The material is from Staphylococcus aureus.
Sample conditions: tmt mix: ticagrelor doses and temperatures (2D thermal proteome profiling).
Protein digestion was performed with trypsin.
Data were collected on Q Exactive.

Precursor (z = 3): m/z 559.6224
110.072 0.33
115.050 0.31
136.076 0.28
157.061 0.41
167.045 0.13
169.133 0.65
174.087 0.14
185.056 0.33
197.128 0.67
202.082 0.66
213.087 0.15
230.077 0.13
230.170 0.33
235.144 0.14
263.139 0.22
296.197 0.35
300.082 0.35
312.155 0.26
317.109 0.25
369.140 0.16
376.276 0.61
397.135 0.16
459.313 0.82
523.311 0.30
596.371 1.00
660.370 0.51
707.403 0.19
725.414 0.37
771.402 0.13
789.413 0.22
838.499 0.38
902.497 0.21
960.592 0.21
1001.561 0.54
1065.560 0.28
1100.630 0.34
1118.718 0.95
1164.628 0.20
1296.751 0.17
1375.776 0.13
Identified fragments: 376.276 is y1; 523.311 is y2; 660.370 is y3; 789.413 is y4; 902.497 is y5; 1065.560 is y6; 1164.628 is y7; 202.082 is b2; 317.109 is b3; 459.313 is y2-CH4SO; 596.371 is y3-CH4SO; 725.414 is y4-CH4SO; 771.402 is y4-H2O; 838.499 is y5-CH4SO; 1001.561 is y6-CH4SO; 1100.630 is y7-CH4SO; 1296.751 is y9-CH4SO; 185.056 is b2-NH3; 300.082 is b3-NH3; 397.135 is b4-NH3; 174.087 is a2; 296.197 is int. PVV; 312.155 is int. DPV; 110.072 is imm. H; 136.076 is imm. Y; 230.170 is tag ion
Call: SNDPVVYLEHM[Oxidation]K[TMT6plex] [near certain, 99%]
Theoretical neutral mass: 1675.8442 Da
Intensity explained: 68%
Backbone bonds with an ion: 9 of 11
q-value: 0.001
Neutral mass: 1675.845 Da